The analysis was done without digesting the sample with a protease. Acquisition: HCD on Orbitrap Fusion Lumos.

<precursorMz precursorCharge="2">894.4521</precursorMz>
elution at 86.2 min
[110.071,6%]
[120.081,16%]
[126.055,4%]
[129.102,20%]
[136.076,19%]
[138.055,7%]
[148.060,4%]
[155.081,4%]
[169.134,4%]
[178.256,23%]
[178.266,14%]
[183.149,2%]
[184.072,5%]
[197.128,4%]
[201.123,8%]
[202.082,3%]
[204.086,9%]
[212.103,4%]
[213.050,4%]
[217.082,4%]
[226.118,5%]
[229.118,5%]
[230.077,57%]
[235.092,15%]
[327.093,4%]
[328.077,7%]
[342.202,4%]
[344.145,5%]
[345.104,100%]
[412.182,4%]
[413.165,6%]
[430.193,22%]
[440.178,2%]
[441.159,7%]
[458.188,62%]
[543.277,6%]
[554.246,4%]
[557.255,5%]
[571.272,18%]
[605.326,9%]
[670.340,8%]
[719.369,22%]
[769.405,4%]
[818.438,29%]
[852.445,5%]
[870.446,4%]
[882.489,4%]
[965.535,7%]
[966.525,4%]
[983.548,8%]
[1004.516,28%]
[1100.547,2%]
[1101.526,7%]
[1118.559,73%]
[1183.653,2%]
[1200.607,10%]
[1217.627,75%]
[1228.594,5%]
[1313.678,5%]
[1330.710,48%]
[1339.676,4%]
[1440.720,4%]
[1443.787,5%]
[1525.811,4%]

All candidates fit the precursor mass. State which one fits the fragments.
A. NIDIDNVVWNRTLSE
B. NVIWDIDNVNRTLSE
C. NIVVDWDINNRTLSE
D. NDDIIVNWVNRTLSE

Best fit: D

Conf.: 0.99
Interpreted peaks:
y1 148.060
int LS 201.123
a2 202.082
b2-17 213.050
y2-18 217.082
int DI 229.118
b2 230.077
y2 235.092
b3-18 327.093
b3-17 328.077
int DII 342.202
int DDI 344.145
b3 345.104
a4 430.193
b4-18 440.178
b4-17 441.159
b4 458.188
a5 543.277
b5-17 554.246
b5 571.272
y5 605.326
b6 670.340
y6 719.369
y7 818.438
y8 1004.516
y9-18 1100.547
y9-17 1101.526
y9 1118.559
y10-17 1200.607
y10 1217.627
y11-17 1313.678
y11 1330.710
b11 1339.676
b12 1440.720
y12 1443.787